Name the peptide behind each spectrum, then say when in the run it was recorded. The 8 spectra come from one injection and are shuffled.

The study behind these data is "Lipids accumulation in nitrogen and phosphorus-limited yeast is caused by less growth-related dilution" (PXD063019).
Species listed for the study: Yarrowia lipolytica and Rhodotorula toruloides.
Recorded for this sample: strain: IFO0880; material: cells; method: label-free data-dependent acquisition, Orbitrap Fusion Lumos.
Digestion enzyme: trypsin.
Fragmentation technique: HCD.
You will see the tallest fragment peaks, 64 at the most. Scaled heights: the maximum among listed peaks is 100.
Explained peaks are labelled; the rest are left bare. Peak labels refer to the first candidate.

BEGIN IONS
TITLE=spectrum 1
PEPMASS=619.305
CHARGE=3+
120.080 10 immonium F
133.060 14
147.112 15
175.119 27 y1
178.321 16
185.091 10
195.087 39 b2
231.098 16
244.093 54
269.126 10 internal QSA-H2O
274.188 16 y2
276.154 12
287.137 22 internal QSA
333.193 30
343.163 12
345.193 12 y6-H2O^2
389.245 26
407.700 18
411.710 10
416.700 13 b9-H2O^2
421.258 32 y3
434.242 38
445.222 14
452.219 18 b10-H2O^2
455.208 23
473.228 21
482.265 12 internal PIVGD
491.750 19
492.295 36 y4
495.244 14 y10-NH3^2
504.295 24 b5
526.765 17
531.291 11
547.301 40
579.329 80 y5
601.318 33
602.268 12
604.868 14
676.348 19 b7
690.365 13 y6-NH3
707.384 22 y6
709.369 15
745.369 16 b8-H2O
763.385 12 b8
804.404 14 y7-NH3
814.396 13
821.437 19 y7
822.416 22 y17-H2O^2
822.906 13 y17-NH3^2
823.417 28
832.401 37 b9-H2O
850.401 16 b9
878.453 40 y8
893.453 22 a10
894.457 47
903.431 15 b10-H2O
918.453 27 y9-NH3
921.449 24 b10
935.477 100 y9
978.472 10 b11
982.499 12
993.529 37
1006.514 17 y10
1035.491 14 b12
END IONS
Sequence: GHPIVGDSSAGGNQSAFVR
Probability: 0.99
Other candidates: n/a
Elution time: 36.7 minutes

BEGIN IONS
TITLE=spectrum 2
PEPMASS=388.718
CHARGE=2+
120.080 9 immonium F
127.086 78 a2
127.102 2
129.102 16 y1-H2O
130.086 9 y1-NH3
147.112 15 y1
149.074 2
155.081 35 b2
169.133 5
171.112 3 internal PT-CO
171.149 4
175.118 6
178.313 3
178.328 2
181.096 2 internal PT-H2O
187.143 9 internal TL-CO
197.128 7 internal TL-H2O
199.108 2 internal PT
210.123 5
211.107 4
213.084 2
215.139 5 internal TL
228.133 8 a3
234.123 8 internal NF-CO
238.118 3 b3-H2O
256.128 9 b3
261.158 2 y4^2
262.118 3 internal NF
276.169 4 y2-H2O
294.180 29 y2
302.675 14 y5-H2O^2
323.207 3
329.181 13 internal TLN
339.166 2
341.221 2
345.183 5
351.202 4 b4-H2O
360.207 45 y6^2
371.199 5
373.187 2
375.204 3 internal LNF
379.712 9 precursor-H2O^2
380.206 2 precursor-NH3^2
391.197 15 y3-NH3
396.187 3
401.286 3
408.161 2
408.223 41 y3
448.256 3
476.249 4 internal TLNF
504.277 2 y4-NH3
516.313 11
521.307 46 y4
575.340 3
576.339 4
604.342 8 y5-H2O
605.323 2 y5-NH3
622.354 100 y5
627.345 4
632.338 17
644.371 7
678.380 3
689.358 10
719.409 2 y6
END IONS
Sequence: GPTLNFK
Probability: 0.99
Other candidates: n/a
Elution time: 38.7 minutes

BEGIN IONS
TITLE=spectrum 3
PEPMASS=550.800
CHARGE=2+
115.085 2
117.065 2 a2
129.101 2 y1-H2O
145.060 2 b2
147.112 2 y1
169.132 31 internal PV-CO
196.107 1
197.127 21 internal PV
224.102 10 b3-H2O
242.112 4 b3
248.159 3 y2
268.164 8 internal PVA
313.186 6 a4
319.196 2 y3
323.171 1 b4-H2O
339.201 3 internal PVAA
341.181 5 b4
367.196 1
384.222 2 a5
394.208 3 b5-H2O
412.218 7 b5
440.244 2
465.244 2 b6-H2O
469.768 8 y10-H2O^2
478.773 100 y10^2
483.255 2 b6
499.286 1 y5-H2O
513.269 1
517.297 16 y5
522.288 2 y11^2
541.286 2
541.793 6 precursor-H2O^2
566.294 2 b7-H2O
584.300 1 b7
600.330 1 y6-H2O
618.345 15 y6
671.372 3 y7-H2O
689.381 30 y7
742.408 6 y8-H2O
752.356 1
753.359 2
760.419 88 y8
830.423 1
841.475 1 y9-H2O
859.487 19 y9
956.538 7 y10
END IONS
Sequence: GSPVAATPTATK
Probability: 0.99
Other candidates: n/a
Elution time: 24.0 minutes

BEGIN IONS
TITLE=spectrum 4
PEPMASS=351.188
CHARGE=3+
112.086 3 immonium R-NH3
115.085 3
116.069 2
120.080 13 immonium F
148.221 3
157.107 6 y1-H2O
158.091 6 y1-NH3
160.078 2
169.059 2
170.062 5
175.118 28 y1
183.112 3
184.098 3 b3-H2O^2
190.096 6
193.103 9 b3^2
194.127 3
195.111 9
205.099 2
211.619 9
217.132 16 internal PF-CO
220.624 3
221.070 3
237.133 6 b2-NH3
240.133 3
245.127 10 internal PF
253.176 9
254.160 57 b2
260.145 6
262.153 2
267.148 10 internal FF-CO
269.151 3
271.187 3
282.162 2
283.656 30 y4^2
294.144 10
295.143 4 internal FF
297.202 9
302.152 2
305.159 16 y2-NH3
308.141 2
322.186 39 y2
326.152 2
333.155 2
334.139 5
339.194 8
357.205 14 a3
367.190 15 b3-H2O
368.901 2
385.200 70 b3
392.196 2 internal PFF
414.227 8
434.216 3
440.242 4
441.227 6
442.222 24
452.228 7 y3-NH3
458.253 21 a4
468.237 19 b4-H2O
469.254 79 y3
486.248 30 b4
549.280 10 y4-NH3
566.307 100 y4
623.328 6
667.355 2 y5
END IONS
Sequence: RPMTPFFR
Probability: 0.99
Other candidates: n/a
Elution time: 45.7 minutes

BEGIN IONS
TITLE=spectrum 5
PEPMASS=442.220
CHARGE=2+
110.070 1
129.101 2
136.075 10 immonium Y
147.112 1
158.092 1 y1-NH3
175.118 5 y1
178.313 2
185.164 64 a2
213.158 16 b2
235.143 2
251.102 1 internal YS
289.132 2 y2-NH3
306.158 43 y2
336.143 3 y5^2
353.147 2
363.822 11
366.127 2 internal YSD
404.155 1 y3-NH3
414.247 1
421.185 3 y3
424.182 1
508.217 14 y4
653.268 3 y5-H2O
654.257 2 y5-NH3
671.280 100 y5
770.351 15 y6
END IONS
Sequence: LVYSDMR
Probability: 0.99
Other candidates: n/a
Elution time: 32.5 minutes

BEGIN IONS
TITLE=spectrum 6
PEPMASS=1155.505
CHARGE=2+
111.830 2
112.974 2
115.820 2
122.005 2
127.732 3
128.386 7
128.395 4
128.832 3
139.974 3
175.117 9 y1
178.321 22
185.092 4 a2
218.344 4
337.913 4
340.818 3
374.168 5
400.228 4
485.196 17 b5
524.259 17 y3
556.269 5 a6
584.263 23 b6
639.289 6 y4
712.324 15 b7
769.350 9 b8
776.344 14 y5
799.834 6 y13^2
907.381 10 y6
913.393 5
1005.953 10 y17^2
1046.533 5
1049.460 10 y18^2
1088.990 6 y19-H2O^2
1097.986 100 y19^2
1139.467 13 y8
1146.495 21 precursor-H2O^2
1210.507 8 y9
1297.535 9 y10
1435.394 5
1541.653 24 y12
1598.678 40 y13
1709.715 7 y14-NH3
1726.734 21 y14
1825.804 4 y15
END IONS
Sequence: DPSGQVQGPFSATMMHDWYR
Probability: 0.99
Other candidates: n/a
Elution time: 73.9 minutes

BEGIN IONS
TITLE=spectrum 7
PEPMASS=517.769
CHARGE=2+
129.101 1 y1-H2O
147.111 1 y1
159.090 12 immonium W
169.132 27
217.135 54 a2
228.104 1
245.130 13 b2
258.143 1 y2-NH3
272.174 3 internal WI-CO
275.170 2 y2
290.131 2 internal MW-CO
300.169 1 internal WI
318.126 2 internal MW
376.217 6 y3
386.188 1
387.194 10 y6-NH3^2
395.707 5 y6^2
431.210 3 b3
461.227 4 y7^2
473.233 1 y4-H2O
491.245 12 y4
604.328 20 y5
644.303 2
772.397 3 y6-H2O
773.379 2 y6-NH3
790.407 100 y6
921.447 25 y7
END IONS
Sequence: IMWIDTQK
Probability: 0.99
Other candidates: n/a
Elution time: 54.9 minutes

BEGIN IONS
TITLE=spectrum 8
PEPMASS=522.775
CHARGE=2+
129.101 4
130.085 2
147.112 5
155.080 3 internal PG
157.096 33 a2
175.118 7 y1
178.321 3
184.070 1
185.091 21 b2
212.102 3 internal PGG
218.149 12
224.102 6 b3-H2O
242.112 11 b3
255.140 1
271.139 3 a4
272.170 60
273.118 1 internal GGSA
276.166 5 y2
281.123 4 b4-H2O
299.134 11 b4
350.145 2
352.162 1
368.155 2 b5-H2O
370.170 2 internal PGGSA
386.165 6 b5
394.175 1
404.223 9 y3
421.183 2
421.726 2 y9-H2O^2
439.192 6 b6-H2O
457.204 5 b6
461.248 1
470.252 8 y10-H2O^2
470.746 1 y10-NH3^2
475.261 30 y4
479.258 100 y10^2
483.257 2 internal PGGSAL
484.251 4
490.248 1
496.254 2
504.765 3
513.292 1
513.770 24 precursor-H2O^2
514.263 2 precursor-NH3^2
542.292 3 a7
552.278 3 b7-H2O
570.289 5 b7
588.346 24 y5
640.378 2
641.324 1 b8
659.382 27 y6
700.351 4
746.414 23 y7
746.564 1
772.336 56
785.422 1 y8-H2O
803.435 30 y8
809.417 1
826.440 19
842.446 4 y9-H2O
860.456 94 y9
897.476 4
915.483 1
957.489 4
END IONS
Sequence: SPGGSALAQTR
Probability: 0.99
Other candidates: n/a
Elution time: 21.1 minutes